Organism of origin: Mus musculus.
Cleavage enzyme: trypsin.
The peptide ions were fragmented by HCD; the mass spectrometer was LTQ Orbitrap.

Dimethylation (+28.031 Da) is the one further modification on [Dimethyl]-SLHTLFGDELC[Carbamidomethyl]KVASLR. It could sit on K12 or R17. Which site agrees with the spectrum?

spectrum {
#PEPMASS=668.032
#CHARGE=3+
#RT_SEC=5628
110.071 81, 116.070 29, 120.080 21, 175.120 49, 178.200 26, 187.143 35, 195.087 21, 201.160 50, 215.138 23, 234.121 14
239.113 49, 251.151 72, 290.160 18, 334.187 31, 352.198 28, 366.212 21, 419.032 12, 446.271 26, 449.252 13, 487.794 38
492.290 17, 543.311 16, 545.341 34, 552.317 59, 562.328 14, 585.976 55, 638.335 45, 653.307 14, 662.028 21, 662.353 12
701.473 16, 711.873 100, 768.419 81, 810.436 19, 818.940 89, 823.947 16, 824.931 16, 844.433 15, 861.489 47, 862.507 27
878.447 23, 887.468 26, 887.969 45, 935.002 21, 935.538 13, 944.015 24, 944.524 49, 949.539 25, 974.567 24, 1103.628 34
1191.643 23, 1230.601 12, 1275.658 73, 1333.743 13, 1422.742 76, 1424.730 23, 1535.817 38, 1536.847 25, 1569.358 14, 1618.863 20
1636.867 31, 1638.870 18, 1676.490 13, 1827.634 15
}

y1 at 175.120, y4 at 446.271 and y5 at 545.341: consistent with K12, not with R17. It sits on K12: [Dimethyl]-SLHTLFGDELC[Carbamidomethyl]K[Dimethyl]VASLR.

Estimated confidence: good, 90%
Assignments: 110.071 immonium H, 116.070 b1, 120.080 immonium F, 175.120 y1, 187.143 internal TL-CO, 201.160 a2, 215.138 internal TL, 239.113 internal HT, 251.151 internal LH, 334.187 internal LHT-H2O, 352.198 internal LHT, 366.212 b3, 446.271 y4, 449.252 b4-H2O, 487.794 y8++, 543.311 y9-H2O++, 545.341 y5, 552.317 y9++, 562.328 b5-H2O, 638.335 y11++, 662.028 precursor-H2O+++, 662.353 precursor-NH3+++, 701.473 y6, 711.873 y12++, 768.419 y13++, 810.436 y14-NH3++, 818.940 y14++, 861.489 y7, 878.447 y15-H2O++, 887.468 y15++, 887.969 y15++ 13C, 935.002 y16-H2O++, 944.015 y16++, 944.524 y16++ 13C, 974.567 y8, 1103.628 y9, 1275.658 y11, 1422.742 y12, 1535.817 y13, 1618.863 y14-H2O, 1636.867 y14